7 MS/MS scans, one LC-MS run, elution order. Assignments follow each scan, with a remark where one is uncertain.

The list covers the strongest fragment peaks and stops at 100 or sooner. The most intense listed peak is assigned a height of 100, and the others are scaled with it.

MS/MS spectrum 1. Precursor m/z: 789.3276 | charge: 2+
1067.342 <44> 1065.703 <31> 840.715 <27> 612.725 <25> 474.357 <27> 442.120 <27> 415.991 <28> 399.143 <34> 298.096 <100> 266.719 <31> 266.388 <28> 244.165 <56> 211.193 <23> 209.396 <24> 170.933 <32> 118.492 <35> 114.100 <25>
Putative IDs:
1) C[Carbamidomethyl]HTIMNC[Carbamidomethyl]ANAC[Carbamidomethyl]PK selected as M+1 - leaning
Annotation:
244.165  y2
298.096  b2
399.143  b3

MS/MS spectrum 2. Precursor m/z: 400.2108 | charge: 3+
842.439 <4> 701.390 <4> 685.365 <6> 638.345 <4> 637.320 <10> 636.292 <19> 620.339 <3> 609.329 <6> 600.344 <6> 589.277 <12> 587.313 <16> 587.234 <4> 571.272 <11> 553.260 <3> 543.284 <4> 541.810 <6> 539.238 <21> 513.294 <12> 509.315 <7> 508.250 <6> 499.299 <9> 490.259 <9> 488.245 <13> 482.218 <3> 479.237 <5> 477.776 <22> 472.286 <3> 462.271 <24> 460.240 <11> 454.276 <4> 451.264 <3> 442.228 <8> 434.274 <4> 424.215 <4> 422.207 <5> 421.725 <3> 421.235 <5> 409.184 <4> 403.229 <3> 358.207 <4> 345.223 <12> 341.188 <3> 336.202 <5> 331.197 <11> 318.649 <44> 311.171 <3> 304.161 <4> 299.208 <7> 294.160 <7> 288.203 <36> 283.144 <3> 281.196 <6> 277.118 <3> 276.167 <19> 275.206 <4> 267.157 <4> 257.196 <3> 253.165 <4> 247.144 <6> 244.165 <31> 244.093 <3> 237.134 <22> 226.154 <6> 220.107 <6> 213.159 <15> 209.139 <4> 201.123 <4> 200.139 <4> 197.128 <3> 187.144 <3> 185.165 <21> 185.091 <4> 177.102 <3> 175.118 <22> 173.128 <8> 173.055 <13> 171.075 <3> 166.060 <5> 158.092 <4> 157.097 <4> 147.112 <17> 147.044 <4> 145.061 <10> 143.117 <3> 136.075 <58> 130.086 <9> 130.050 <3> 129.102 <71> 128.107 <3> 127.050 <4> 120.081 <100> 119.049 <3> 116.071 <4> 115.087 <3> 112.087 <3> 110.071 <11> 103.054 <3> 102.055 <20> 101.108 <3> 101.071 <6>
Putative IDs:
1) KAVYFEESPK selected as M+1 - confident
Modifications: none
Elemental formula: C56H84N12O17
Calculated monoisotopic mass: 1196.6077 Da
Bond coverage: 8 of 9
Annotation:
101.108  a1
102.055  immonium E
120.081  immonium F
129.102  y1-H2O
130.086  y1-NH3
136.075  immonium Y
147.112  y1
157.097  y3-H2O^2+
200.139  b2
226.154  y2-H2O
244.165  y2
281.196  b3-H2O
299.208  b3
331.197  y3
434.274  a4
442.228  y4-H2O
460.240  y4
462.271  b4
571.272  y5-H2O
589.277  y5

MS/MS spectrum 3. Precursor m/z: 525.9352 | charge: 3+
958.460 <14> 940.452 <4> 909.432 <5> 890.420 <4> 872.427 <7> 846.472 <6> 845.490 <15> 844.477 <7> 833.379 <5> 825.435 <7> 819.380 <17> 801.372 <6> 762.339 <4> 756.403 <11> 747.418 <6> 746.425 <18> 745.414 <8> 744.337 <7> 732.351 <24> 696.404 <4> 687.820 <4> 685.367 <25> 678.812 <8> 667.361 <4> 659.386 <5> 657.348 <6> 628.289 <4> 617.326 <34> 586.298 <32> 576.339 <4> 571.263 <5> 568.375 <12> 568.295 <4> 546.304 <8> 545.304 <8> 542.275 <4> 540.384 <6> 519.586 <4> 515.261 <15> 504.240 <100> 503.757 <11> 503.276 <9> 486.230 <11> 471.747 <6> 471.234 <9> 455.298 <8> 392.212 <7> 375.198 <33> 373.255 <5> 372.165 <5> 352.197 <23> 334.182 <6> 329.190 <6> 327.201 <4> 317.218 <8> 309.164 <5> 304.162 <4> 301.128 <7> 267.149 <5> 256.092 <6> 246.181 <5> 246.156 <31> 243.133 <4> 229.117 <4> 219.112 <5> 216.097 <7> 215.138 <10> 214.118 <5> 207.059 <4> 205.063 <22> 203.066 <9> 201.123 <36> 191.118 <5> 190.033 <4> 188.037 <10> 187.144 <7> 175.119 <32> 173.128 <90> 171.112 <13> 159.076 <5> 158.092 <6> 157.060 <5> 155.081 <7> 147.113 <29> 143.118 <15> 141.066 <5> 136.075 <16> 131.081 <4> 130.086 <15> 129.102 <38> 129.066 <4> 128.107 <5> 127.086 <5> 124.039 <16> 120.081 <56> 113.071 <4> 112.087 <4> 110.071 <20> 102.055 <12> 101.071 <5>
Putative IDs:
1) TIHYAVASDIEEAR selected as M+1 - confident
Modifications: none
Elemental formula: C68H107N19O24
Calculated monoisotopic mass: 1573.7736 Da
Bond coverage: 12 of 13
Annotation:
102.055  immonium E
110.071  immonium H
112.087  immonium R-NH3
131.081  internal-AS-CO
136.075  immonium Y
141.066  internal-AS-H2O
143.118  internal-AV-CO
158.092  y1-NH3
159.076  internal-AS
171.112  internal-AV
175.119  y1
187.144  a2
201.123  internal-DI-CO
203.066  internal-SD
215.138  b2
229.117  internal-DI
243.133  internal-IE
246.156  y2
301.128  internal-HY
309.164  y5^2+
352.197  b3
372.165  internal-HYA
375.198  y3
471.234  internal-HYAV
486.230  y4-H2O
504.240  y4
515.261  b4
586.298  b5
617.326  y5
667.361  b6-H2O
685.367  b6
732.351  y6
756.403  b7
801.372  y7-H2O
819.380  y7
890.420  y8
940.452  b9-H2O
958.460  b9

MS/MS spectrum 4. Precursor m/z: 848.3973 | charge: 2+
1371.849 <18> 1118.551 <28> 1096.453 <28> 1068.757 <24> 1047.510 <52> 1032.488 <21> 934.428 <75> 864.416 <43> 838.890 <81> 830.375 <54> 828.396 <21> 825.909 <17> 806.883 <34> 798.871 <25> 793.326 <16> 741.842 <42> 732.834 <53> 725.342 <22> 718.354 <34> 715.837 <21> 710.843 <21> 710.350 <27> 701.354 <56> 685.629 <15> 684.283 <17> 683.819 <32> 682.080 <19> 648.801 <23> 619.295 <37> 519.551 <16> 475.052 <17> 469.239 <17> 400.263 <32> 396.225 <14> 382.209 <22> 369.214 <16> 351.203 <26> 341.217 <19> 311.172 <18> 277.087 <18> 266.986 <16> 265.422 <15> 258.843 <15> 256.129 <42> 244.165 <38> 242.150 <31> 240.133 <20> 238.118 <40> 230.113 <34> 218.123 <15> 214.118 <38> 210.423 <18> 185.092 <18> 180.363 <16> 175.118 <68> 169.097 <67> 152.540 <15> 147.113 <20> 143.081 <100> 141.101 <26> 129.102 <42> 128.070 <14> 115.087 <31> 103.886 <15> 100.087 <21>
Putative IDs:
1) QTAM[Oxidation]EALSEVGSYHR selected as M+1 - confident
Modifications: oxidation on M4
Elemental formula: C70H111N21O26S
Calculated monoisotopic mass: 1693.7730 Da
Bond coverage: 7 of 14
Annotation:
175.118  y1
230.113  b2
619.295  y5
718.354  y6
830.375  b8-H2O
838.890  prec-H2O^2+
934.428  y8
1047.510  y9
1118.551  y10

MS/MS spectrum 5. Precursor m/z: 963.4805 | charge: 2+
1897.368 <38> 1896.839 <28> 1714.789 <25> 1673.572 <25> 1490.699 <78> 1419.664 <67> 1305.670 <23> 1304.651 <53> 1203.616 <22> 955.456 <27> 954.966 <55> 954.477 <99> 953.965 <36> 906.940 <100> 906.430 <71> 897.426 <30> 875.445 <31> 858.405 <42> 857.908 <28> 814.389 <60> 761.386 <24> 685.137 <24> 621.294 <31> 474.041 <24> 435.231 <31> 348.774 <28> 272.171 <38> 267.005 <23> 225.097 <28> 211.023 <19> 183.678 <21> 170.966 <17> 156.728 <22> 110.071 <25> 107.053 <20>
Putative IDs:
1) LPSHADTNTLNMTGTVPR selected as M+1 - confident
Modifications: none
Elemental formula: C80H133N25O28S
Calculated monoisotopic mass: 1923.9473 Da
Bond coverage: 10 of 17
Annotation:
110.071  immonium H
225.097  internal-SH
272.171  y2
435.231  b4
621.294  b6
761.386  y7
814.389  y15^2+
857.908  y16^2+
858.405  y8-NH3
875.445  y8
897.426  y17-H2O^2+
906.430  y17^2+
906.940  y17^2+ 13C
953.965  prec-H2O^2+
954.477  prec-NH3^2+
1203.616  y11
1304.651  y12
1419.664  y13
1490.699  y14
1714.789  y16

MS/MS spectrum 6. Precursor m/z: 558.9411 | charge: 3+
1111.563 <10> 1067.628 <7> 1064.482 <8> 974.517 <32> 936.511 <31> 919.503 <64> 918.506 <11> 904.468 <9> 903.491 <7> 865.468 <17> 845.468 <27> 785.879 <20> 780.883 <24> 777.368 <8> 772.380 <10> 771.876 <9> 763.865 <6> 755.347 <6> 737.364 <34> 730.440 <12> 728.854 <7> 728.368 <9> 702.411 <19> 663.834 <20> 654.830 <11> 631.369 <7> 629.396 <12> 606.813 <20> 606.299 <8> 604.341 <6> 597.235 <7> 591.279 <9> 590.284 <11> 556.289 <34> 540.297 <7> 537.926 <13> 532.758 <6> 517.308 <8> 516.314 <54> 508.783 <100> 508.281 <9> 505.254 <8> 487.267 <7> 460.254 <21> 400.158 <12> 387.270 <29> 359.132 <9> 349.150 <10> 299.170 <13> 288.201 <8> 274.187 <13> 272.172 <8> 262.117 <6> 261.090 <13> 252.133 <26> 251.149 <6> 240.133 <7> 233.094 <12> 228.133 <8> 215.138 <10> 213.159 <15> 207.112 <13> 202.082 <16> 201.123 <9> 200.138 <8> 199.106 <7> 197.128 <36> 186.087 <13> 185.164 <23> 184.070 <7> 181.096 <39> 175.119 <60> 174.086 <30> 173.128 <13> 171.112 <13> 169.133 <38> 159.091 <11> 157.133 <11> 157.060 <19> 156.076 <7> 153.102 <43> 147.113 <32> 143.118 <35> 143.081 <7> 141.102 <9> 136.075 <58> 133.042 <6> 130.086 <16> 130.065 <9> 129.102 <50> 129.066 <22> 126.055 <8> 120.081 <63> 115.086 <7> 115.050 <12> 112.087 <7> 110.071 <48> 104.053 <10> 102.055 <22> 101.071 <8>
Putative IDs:
1) NSFNTHEDTLEIVR - confident
Modifications: none
Elemental formula: C71H111N21O26
Calculated monoisotopic mass: 1673.8009 Da
Error: +0.3 ppm
Bond coverage: 13 of 13
Annotation:
102.055  immonium E
110.071  immonium H
112.087  immonium R-NH3
120.081  immonium F
174.086  a2
175.119  y1
184.070  b2-H2O
202.082  b2
274.187  y2
349.150  b3
387.270  y3
516.314  y4
556.289  y9^2+
606.813  y10^2+
629.396  y5
654.830  y11-H2O^2+
663.834  y11^2+
728.368  y12-H2O^2+
728.854  y12-NH3^2+
730.440  y6
737.364  y12^2+
771.876  y13-H2O^2+
772.380  y13-H2O^2+ 13C
780.883  y13^2+
845.468  y7
974.517  y8
1111.563  y9

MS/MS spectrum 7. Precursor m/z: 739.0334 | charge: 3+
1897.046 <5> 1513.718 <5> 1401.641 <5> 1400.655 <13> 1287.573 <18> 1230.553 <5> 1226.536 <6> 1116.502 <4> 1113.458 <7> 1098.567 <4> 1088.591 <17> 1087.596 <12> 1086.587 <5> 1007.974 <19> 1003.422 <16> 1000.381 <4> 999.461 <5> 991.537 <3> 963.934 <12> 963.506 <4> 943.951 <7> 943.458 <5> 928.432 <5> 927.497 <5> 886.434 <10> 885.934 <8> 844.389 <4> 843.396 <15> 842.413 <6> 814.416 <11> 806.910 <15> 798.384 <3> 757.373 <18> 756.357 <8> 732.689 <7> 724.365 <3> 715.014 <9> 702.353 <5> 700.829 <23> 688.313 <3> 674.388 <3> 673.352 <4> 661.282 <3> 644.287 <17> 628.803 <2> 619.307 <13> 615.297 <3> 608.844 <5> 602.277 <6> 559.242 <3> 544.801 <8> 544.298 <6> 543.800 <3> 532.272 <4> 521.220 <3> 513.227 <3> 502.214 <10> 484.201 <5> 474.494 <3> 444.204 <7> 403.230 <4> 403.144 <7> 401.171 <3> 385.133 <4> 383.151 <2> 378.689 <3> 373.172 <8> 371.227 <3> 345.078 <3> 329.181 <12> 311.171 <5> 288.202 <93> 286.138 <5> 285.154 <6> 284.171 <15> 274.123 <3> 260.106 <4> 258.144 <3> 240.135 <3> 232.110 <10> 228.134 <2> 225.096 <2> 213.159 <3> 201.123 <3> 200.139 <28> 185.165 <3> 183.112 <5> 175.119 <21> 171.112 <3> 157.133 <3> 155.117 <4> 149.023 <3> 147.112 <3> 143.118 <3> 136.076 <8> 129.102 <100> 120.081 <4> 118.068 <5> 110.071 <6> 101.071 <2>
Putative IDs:
1) AKEDSAVILGNLC[Carbamidomethyl]SHSEDIR selected as M+1 - confident
Modifications: carbamidomethylation on C13
Elemental formula: C91H152N28O34S
Calculated monoisotopic mass: 2213.0746 Da
Bond coverage: 19 of 19
Annotation:
110.071  immonium H
143.118  internal-AV-CO
171.112  internal-AV
175.119  y1
183.112  b2-NH3
185.165  internal-VI-CO
200.139  b2
213.159  internal-VI
225.096  internal-SH
228.134  internal-NL
240.135  internal-KE-H2O
258.144  internal-KE
274.123  internal-LC[Carbamidomethyl]
285.154  internal-LGN
288.202  y2
311.171  b3-H2O
329.181  b3
371.227  internal-SAVI
373.172  internal-KED
378.689  y6^2+
403.144  internal-EDSA
403.230  y3
444.204  b4
502.214  y8^2+
513.227  b5-H2O
532.272  y4
602.277  b6
619.307  y5
644.287  y11^2+
700.829  y12^2+
715.014  y19^3+
732.689  prec-H2O^3+
756.357  y6
757.373  y13^2+
798.384  b15^2+
806.910  y14^2+
814.416  b8
842.413  y15^2+
843.396  y7
885.934  y16^2+
886.434  y16^2+ 13C
927.497  b9
943.458  y17^2+
963.934  b18^2+
999.461  y18-NH3^2+
1003.422  y8
1007.974  y18^2+
1098.567  b11
1116.502  y9
1230.553  y10
1287.573  y11
1400.655  y12
1513.718  y13

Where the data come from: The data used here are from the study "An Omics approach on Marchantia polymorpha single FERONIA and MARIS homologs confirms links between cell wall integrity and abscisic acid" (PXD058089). The sample derives from Marchantia polymorpha. Recorded for this sample: run type: fraction series; material: thallus with rhizoids; pooled conditions: Tak-1, Tak-2, Mpfer-1, Mpmri-1; extract: strong cation exchange fractionation; fraction: SCX fraction 8. Protease: trypsin. Measured on Q Exactive Plus (HCD).